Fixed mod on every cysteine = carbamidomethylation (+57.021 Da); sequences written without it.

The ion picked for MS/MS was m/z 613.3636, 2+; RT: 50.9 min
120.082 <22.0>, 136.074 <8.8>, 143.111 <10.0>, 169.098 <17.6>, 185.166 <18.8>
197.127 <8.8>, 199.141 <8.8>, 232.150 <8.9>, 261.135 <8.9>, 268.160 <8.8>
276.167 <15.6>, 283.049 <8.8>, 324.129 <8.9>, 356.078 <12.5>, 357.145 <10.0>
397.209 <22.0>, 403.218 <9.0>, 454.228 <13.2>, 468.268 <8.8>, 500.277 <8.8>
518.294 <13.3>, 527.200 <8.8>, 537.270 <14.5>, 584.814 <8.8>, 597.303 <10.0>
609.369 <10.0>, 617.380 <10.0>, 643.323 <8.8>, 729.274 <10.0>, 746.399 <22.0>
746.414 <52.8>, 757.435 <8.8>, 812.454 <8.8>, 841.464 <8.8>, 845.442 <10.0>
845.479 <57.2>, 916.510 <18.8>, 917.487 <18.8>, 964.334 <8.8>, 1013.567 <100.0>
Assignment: VLPAVEVLETR (firm, 99%)
Mods: none; Monoisotopic mass: 1224.7078 Da; Intensity explained: 47%; Backbone bonds with an ion: 7 of 10
Assignments:
120.082 <22.0> (?), 136.074 <8.8> (?), 143.111 <10.0> (?), 169.098 <17.6> (PA internal), 185.166 <18.8> (a2)
197.127 <8.8> (?), 199.141 <8.8> (?), 232.150 <8.9> (?), 261.135 <8.9> (?), 268.160 <8.8> (?)
276.167 <15.6> (y2), 283.049 <8.8> (?), 324.129 <8.9> (?), 356.078 <12.5> (?), 357.145 <10.0> (?)
397.209 <22.0> (PAVE internal), 403.218 <9.0> (?), 454.228 <13.2> (?), 468.268 <8.8> (?), 500.277 <8.8> (y4-H2O)
518.294 <13.3> (y4), 527.200 <8.8> (?), 537.270 <14.5> (?), 584.814 <8.8> (?), 597.303 <10.0> (?)
609.369 <10.0> (b6), 617.380 <10.0> (?), 643.323 <8.8> (?), 729.274 <10.0> (?), 746.399 <22.0> (y6)
746.414 <52.8> (?), 757.435 <8.8> (?), 812.454 <8.8> (?), 841.464 <8.8> (?), 845.442 <10.0> (?)
845.479 <57.2> (y7), 916.510 <18.8> (y8), 917.487 <18.8> (?), 964.334 <8.8> (?), 1013.567 <100.0> (y9)

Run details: The proteins had been digested by trypsin. The instrument used was Orbitrap Fusion.